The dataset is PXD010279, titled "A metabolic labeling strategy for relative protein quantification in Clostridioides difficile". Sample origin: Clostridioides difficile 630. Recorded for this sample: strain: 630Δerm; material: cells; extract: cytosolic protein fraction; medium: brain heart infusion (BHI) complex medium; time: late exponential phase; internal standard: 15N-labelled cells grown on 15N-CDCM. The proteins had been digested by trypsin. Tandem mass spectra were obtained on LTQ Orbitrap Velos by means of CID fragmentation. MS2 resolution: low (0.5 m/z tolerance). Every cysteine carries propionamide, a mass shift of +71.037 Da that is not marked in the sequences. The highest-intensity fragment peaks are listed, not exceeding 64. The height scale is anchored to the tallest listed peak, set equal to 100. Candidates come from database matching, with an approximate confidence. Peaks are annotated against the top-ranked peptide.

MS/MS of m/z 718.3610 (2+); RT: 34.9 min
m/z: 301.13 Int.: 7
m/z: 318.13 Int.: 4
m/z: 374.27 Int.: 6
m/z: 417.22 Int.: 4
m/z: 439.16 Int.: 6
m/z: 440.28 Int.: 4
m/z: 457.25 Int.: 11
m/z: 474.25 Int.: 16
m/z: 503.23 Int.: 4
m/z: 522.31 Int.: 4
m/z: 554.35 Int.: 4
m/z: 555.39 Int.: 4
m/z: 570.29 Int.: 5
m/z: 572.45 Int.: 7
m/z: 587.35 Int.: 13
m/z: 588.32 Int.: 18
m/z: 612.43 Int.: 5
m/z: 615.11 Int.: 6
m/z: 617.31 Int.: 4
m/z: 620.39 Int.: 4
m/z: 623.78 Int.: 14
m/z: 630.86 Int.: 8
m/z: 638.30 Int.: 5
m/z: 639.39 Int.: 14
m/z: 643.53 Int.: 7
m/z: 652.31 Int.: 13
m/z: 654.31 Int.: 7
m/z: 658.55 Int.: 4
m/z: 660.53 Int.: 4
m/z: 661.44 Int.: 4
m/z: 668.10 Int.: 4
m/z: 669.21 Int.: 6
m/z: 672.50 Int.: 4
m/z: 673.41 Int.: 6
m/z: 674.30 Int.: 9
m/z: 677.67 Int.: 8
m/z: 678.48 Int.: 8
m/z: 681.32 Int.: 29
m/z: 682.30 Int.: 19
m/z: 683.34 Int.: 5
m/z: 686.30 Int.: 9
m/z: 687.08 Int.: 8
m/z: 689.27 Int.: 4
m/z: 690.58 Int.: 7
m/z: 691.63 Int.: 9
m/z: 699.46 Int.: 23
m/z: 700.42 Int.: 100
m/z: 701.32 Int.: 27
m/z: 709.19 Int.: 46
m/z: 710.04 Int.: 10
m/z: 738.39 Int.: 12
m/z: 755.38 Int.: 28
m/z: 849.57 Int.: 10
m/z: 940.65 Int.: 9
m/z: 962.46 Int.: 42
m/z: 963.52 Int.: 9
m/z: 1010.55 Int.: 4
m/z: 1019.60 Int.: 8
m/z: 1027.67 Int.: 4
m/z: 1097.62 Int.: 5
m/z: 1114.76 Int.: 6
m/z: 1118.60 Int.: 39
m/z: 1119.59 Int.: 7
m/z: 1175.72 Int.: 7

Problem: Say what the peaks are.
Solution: y4 318.13; y5 417.22; y6 474.25; y7 587.35; y9 755.38; y11 940.65; y12 1027.67; y14(2+) 639.39; b7 681.32; b9 849.57; b10 962.46; b11 1019.60; b12 1118.60; b13 1175.72; b13(2+) 588.32; b15(2+) 652.31; y4-NH3 301.13; y6-NH3 457.25; y7-NH3 570.29; y9-NH3 738.39; y12-NH3 1010.55; y13-NH3 1097.62; p-H2O(2+) 709.19; b10 iso1 963.52; b12 iso1 1119.59

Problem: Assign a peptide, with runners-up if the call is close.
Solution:
- SAYSSGKPAIGVGAGN | 99%